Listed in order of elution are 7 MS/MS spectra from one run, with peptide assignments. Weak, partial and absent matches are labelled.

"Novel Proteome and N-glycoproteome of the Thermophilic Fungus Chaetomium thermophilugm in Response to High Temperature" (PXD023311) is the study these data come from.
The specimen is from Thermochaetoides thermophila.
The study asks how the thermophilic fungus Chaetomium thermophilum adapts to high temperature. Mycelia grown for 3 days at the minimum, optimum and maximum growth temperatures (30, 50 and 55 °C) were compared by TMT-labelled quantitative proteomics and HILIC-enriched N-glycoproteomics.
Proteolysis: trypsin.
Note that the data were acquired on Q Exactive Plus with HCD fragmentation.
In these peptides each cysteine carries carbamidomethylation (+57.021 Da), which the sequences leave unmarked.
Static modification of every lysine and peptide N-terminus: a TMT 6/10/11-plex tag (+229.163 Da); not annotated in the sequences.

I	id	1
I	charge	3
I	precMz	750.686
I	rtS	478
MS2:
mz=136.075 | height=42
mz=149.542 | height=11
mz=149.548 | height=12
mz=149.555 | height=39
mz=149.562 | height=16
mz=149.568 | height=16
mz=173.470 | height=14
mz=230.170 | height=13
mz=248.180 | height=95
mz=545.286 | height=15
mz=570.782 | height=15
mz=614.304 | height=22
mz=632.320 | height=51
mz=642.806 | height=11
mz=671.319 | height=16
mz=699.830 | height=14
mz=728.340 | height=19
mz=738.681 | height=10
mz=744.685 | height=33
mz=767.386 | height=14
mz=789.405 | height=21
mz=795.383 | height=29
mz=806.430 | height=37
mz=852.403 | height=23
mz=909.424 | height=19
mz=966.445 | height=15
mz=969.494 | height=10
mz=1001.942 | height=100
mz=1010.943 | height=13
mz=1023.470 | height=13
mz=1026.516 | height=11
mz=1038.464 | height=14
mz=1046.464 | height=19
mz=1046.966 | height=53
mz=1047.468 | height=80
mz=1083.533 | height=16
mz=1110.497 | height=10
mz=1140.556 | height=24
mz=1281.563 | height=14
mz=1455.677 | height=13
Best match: unknown

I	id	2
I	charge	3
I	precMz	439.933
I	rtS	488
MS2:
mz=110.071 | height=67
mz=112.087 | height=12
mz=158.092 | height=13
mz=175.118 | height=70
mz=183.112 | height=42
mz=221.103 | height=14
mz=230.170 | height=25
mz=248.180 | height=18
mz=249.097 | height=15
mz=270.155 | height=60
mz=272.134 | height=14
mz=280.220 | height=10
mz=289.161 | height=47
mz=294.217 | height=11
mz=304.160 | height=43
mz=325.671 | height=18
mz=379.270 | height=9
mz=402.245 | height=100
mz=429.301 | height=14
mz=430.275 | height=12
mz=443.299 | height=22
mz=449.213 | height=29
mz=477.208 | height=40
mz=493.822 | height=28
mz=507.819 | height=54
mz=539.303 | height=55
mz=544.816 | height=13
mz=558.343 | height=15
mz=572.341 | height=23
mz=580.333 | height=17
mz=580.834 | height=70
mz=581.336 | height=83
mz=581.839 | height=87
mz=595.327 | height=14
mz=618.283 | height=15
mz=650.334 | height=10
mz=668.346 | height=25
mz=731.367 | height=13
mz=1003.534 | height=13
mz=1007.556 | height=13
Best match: KIGQEER
Estimated confidence: 95%
Matched intensity: 25%
Labelled peaks:
175.118  y1 +R
304.160  y2 +E
618.283  y5 +GQE
731.367  y6 +I
294.217  b1²⁺ +K
379.270  b3²⁺ +IG
443.299  b4²⁺ +Q
507.819  b5²⁺ +E
572.341  b6²⁺ +E
158.092  y1-NH3
112.087  R-NH3 immonium
230.170  cleaved tag

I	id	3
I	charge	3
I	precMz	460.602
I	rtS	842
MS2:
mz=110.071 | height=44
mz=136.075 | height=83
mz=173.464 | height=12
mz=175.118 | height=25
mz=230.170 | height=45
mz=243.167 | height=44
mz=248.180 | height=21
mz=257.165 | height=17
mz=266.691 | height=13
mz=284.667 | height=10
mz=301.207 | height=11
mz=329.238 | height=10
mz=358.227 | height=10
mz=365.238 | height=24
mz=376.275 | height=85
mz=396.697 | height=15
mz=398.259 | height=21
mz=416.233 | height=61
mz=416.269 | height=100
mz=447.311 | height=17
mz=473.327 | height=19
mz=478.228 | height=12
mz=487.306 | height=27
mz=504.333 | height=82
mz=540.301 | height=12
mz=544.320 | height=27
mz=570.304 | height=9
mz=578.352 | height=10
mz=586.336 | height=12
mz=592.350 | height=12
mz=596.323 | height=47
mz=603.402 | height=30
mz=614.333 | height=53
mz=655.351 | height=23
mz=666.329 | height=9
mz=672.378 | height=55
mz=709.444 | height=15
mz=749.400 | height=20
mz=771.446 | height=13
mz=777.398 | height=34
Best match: ADPTYVQK
Estimated confidence: 95%
Matched intensity: 51%
Labelled peaks:
376.275  y1 +K
504.333  y2 +Q
603.402  y3 +V
540.301  y7²⁺
301.207  b1 +A
416.233  b2 +D
614.333  b4 +PT
777.398  b5 +Y
487.306  y2-NH3
596.323  b4-H2O
586.336  a4
749.400  a5
136.075  Y immonium
230.170  cleaved tag

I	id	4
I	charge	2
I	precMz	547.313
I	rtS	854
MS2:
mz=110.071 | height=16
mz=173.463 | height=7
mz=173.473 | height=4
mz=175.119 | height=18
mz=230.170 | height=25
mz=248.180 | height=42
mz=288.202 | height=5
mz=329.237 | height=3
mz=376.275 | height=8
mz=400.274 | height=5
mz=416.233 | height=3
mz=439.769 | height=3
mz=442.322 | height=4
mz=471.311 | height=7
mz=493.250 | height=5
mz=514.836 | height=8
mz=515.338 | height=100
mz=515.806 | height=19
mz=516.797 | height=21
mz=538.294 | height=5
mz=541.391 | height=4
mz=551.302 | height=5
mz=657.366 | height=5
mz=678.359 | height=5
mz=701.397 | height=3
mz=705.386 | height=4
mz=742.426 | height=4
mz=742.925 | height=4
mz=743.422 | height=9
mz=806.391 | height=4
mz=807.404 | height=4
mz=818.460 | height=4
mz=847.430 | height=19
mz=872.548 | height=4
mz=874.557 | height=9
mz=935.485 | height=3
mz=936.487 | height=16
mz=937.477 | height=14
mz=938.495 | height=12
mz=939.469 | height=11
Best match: YSAPGLTR
Estimated confidence: 85%
Other candidates: something unlisted, 15%
Matched intensity: 12%
Labelled peaks:
175.119  y1 +R
701.397  y7
551.302  b3 +YSA
818.460  b6 +PGL
230.170  cleaved tag

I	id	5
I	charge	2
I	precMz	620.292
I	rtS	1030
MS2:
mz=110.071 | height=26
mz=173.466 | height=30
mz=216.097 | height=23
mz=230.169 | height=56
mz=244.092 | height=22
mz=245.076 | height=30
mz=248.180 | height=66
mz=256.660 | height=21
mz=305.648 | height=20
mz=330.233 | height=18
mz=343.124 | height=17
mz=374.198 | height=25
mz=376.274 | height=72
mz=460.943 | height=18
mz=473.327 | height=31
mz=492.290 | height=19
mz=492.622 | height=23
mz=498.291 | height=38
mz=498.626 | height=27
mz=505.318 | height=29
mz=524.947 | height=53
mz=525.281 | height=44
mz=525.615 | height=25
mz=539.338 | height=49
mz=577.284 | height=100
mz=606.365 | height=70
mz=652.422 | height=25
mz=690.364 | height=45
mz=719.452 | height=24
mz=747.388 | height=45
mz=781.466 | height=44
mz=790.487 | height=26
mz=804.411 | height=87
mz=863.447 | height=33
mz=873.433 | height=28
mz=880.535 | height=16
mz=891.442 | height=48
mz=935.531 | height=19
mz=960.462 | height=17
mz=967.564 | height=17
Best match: TMDLGGSSQD
Estimated confidence: 80%
Other candidates: something unlisted, 20%
Labelled peaks:
577.284  b3 +TMD
690.364  b4 +L
747.388  b5 +G
804.411  b6 +G
891.442  b7 +S
244.092  y2-H2O
245.076  y2-NH3
873.433  b7-H2O
960.462  b8-H2O
863.447  a7
230.169  cleaved tag

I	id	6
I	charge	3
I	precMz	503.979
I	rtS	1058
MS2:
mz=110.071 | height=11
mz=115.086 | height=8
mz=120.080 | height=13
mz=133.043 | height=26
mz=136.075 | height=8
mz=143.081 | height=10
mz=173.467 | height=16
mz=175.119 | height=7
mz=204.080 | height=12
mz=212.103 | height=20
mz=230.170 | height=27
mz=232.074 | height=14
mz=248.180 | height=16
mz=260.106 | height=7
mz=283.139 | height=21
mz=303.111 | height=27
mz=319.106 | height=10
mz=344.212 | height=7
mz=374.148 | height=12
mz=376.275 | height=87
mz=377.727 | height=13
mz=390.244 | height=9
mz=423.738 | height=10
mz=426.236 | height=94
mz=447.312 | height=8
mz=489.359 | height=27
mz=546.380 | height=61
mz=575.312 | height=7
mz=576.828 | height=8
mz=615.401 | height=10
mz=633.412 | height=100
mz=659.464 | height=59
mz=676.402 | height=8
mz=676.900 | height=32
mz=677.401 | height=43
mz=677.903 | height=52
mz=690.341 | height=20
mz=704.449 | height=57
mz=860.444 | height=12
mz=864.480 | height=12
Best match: unassigned

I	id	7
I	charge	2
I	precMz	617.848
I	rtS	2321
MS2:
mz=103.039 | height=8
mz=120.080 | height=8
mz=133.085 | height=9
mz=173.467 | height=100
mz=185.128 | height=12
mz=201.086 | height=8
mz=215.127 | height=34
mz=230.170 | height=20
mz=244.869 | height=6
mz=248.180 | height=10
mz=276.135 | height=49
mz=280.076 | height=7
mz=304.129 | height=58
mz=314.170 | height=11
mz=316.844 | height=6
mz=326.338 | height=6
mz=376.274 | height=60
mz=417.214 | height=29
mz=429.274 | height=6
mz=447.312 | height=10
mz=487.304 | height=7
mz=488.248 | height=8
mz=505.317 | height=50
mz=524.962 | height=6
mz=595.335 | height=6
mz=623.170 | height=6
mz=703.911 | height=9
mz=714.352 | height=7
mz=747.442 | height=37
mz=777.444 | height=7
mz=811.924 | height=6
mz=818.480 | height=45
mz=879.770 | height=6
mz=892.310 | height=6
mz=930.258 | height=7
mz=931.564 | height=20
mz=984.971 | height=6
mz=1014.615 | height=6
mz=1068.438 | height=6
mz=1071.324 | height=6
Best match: unknown